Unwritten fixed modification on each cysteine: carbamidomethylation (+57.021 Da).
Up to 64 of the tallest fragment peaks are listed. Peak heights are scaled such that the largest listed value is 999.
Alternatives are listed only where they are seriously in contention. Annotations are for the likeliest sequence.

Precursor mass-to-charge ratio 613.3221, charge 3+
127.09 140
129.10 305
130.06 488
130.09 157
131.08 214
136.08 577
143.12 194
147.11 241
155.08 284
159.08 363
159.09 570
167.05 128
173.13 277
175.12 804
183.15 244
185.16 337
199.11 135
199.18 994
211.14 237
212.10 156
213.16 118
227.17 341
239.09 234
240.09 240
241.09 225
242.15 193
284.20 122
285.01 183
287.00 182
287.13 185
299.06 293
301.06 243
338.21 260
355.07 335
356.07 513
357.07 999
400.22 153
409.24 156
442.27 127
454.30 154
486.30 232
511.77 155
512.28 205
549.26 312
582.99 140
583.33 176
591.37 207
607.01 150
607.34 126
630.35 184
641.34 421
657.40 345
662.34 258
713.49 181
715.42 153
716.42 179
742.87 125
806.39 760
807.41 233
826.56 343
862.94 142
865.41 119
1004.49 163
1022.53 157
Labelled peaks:
159.09  Imm-W
175.12  y1
199.18  a2
227.17  b2
242.15  internal LGA
284.20  b3
591.37  y4
641.34  y9^2
806.39  y13^2
862.94  y14^2
1004.49  y7-NH3
Peptide call: LLGASDFLWEDFLRR (0.99)
Modifications: none
Chemical formula: C86H128N22O23
Bond coverage: 6 of 14
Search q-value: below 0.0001
Measured neutral mass: 1836.944 Da

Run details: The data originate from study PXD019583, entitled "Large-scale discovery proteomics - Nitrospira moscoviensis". Organism(s): Nitrospira moscoviensis. The sample: run type: fraction series; strain: M-1; genome: NZ_CP011801.1; material: cells; medium: NOB mineral salts medium with nitrite; setting: membrane bioreactor, steady state; extract: soluble protein fraction, high pH reversed-phase fractionated; fraction: high pH fraction 8. Digestion was done with trypsin. Instrument used: Q Exactive.